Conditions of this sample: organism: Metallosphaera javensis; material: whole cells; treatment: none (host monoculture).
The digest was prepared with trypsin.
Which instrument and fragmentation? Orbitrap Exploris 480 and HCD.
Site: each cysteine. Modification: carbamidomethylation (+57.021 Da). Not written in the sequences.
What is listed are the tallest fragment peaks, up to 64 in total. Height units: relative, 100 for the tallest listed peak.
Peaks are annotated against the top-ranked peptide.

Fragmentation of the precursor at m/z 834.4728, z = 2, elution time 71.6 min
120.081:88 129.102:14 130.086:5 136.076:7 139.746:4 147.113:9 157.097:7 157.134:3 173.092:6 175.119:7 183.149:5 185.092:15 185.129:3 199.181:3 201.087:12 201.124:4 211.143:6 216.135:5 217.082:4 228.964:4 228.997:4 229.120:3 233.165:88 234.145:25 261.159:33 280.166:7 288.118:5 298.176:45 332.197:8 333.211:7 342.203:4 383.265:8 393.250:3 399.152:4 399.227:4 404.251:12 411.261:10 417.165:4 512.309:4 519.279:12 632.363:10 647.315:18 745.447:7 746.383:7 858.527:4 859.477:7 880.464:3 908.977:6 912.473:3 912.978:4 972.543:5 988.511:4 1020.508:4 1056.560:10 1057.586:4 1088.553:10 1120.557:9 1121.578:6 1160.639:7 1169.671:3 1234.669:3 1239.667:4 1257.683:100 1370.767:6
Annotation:
- y1 +R, 175.119
- y5, 647.315
- y6 +V, 746.383
- y7 +L, 859.477
- y8 +L, 972.543
- y10 +ST, 1160.639
- y11 +P, 1257.683
- y12 +L, 1370.767
- b2 +SP, 185.092
- b3 +L, 298.176
- b4 +L, 411.261
- y11-H2O, 1239.667
- b3-H2O, 280.166
- b4-H2O, 393.250
- a2, 157.097
- a4, 383.265
- LPST internal, 399.227
- PSTLL internal, 512.309
- imm(Y), 136.076
Putative peptide: SPLLPSTLLVPYPDR 99%
Modifications: none | Error: +1.0 ppm | Backbone bonds with an ion: 9 of 14 | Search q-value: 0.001 | Observed mass: 1666.931 Da | Order not shown by the fragments: S1-P2, S6-T7, P11-D14